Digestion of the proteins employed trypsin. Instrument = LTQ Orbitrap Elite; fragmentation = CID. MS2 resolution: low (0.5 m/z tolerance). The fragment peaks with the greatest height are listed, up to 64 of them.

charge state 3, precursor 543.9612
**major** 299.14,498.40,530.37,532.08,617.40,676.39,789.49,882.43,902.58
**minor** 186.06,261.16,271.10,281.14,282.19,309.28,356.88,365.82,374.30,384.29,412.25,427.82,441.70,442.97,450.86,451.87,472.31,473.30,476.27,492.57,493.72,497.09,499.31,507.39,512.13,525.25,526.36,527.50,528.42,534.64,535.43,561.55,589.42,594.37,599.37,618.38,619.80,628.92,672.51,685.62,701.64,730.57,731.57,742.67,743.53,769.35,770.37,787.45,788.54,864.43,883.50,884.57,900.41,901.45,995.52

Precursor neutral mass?
That works out to 1628.862 Da: (m/z − 1.00728) × 3.

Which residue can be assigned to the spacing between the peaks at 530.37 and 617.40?
Gap 87.03: serine (S), residue mass 87.03.

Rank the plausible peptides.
{"EVEKGDEILSGVINK": 0.99}

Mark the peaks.
261.16 y2, 309.28 y6++, 365.82 y7++, 374.30 y3, 441.70 b8-H2O++, 450.86 b8++, 473.30 y4, 498.40 b9-H2O++, 507.39 b9++, 525.25 b5-H2O, 526.36 b5-NH3, 527.50 b5-NH3 isotope, 530.37 y5, 535.43 y10-H2O++, 599.37 y6-H2O, 617.40 y6, 618.38 y6 isotope, 676.39 b13-H2O++, 701.64 y13++, 730.57 y7, 731.57 y7 isotope, 769.35 b7-H2O, 787.45 b7, 788.54 b7 isotope, 882.43 b8-H2O, 883.50 b8-H2O isotope, 900.41 b8, 901.45 b8 isotope, 995.52 b9-H2O

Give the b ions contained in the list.
b7, b8 and b9.

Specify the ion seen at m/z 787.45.
At m/z 787.45 the ion is b7, which denotes the first 7 residues (EVEKGDE), charge 1+.